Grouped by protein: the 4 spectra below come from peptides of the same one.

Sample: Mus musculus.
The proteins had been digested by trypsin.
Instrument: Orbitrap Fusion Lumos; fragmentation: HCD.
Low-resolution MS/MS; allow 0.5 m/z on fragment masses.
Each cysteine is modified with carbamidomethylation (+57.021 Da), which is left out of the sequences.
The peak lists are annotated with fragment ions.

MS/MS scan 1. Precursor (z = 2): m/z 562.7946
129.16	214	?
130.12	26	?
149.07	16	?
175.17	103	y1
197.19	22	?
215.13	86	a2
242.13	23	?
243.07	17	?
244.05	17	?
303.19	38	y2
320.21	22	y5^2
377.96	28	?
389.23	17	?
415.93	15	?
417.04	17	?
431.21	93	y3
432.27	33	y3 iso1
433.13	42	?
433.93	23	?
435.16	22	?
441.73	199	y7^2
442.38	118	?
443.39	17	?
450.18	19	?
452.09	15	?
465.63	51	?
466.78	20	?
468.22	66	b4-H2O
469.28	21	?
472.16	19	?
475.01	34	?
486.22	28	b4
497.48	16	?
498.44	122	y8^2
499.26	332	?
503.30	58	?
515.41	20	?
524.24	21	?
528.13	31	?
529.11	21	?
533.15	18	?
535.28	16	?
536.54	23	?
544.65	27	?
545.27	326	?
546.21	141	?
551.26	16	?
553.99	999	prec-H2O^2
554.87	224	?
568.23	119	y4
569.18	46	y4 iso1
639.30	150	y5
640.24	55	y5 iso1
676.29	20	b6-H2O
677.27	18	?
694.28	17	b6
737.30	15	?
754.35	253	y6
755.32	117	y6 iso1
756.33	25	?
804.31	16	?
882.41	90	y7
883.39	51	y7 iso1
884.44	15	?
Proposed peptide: ELKDAHQQR, 99%

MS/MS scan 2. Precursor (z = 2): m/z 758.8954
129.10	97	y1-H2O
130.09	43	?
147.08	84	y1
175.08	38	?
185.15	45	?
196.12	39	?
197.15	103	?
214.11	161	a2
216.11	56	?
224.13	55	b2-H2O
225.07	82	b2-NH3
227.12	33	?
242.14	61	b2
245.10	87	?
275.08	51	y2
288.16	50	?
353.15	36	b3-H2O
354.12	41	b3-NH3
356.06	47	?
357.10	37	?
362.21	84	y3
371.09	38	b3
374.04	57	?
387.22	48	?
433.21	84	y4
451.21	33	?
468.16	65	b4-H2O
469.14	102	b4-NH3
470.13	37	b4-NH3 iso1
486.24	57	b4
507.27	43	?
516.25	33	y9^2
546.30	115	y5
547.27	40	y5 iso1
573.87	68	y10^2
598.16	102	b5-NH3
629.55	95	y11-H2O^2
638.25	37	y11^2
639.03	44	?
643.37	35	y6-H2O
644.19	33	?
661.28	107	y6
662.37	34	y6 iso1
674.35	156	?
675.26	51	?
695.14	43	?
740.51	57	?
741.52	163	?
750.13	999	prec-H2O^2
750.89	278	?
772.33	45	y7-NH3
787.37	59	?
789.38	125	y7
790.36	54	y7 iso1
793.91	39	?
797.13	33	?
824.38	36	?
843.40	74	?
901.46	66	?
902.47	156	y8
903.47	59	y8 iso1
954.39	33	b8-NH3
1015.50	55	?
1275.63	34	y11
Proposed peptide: QLEDELQDLASKK, 99%

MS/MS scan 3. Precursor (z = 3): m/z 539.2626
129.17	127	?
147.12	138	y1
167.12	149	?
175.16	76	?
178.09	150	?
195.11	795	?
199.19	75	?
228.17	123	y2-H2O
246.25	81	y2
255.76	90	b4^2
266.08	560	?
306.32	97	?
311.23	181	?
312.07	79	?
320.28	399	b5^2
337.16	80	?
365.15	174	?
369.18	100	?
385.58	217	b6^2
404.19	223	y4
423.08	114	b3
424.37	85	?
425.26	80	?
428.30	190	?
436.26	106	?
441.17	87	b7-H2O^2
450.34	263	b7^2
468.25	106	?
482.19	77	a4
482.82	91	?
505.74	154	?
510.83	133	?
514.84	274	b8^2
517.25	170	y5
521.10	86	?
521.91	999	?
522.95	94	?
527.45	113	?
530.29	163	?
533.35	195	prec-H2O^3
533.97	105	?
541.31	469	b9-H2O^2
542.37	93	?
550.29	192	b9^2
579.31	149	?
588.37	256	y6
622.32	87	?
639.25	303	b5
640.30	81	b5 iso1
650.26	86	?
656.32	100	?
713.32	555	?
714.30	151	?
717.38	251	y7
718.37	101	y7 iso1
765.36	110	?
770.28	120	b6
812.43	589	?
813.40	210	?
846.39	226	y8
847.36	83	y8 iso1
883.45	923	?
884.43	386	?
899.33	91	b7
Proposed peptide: ERHSEMEEAIGTVK, 99%

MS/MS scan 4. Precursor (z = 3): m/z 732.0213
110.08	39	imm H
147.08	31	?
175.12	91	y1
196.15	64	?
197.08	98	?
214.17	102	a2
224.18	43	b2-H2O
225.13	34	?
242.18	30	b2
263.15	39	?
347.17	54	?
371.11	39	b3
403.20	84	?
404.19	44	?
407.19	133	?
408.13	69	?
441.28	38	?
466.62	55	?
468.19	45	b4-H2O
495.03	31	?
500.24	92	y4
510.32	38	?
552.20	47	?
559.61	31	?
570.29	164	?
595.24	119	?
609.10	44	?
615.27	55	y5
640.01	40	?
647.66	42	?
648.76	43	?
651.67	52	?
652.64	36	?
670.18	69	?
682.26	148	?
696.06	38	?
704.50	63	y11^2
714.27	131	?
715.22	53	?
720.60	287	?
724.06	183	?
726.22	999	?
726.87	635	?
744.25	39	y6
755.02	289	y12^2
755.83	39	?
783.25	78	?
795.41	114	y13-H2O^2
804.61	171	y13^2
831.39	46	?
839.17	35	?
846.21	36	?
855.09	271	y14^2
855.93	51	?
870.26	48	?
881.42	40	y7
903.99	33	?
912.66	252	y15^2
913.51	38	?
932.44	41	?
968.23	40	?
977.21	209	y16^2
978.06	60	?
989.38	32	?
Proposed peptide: QLEDTVTLRQEHEDSTHR, 99%

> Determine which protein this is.
Serine/threonine-protein kinase MRCK beta (Cdc42bpb, Q7TT50).